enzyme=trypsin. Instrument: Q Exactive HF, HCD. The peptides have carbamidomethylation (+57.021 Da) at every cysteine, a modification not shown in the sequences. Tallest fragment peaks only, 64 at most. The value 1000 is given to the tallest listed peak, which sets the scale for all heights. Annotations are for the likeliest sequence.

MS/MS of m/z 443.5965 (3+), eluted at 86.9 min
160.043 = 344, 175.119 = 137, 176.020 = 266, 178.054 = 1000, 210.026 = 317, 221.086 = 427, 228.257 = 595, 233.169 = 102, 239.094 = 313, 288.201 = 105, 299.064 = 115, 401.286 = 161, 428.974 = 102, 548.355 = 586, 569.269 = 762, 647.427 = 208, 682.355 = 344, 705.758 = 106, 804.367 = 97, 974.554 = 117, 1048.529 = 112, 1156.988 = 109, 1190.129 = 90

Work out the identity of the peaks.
[(175.119, "y1"), (288.201, "y2"), (401.286, "y3"), (548.355, "y4"), (647.427, "y5"), (569.269, "b5"), (682.355, "b6")]

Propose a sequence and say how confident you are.
REPADIVFIIR
Match probability: 0.99

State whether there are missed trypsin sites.
The missed-cleavage count is 1, with no cut after R1.

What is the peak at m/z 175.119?
The signal at m/z 175.119 corresponds to y1, namely the last residue (R), charge 1+.

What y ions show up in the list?
y1, y2, y3, y4 and y5.